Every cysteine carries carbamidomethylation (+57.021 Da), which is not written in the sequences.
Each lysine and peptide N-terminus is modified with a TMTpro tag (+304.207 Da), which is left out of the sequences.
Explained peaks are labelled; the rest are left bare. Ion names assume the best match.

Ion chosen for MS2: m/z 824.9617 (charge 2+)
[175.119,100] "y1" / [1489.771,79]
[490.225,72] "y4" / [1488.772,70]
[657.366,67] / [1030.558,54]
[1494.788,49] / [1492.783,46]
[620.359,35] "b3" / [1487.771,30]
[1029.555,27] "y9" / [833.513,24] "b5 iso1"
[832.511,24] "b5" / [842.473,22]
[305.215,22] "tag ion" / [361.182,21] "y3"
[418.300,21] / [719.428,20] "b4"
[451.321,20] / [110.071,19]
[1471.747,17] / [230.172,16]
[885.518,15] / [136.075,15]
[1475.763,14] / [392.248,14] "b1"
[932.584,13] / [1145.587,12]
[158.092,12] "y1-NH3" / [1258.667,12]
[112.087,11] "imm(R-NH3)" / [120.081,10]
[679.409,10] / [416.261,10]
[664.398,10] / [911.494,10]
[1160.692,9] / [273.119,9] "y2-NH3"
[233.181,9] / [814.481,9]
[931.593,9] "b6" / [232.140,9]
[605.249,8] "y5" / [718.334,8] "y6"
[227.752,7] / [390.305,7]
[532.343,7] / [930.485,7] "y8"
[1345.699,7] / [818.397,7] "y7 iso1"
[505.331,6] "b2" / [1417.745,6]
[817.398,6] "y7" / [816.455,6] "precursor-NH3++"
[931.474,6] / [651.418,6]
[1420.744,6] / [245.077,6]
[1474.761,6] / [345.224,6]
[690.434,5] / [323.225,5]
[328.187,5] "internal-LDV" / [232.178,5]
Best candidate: SLDVLVLDEADR (secure)
Elemental formula: C65[13C]7H122N16[15N]2O25 | Error: +5.1 ppm | Bond coverage: 10 of 11 | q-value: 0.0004 | Protein match: ATP-dependent RNA helicase DDX55 (DDX55, Q8NHQ9) | Protein positions: 164-175 | Species: Homo sapiens | Order taken from the database: A10-D11

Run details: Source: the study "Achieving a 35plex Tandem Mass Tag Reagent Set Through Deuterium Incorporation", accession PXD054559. The sample was taken from Homo sapiens. Sample conditions: material: cells. Peptides were produced with trypsin as the protease. Fragmentation mode: HCD.